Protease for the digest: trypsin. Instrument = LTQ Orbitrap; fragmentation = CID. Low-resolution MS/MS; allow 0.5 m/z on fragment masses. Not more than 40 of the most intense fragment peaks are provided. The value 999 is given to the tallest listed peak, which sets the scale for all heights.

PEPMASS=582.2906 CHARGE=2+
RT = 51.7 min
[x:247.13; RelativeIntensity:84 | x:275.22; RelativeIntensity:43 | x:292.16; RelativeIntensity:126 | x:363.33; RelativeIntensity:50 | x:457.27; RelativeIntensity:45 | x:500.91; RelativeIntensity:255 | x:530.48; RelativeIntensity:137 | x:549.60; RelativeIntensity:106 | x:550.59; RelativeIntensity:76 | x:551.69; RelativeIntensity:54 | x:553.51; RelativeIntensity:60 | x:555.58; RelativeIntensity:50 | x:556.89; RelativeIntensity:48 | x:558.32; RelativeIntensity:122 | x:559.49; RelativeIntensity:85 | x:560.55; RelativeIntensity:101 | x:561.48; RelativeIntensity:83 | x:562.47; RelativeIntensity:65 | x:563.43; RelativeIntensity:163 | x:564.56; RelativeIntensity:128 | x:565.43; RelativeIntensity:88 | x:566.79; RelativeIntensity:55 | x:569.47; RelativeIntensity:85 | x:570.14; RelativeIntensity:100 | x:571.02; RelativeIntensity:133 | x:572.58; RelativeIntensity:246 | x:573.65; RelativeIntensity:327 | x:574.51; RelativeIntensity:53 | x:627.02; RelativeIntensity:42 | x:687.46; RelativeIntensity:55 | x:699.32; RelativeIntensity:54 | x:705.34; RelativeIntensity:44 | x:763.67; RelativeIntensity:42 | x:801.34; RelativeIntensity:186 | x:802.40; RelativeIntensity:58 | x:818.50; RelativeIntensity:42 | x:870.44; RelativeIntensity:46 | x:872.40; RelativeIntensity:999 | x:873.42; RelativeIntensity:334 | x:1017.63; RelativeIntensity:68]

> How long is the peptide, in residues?
It has 9 residues.

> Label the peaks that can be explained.
y3 457.27; y4 558.32; y5 687.46; y6 801.34; y7 872.40; y8^2 500.91; b2 292.16; b3 363.33; b7 870.44; b8 1017.63; b2-17 275.22; precursor-18^2 573.65; y6+i 802.40; y7+i 873.42

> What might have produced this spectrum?
YKANETYFK (99%)

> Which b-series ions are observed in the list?
b2, b3, b7 and b8.

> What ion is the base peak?
The peak at m/z 872.40 is assigned to y7, which represents the last 7 residues (ANETYFK), charge 1+.

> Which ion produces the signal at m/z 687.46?
Identity of m/z 687.46: y5 - the last 5 residues (ETYFK), charge 1+.

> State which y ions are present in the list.
y3, y4, y5, y6, y7 and y8.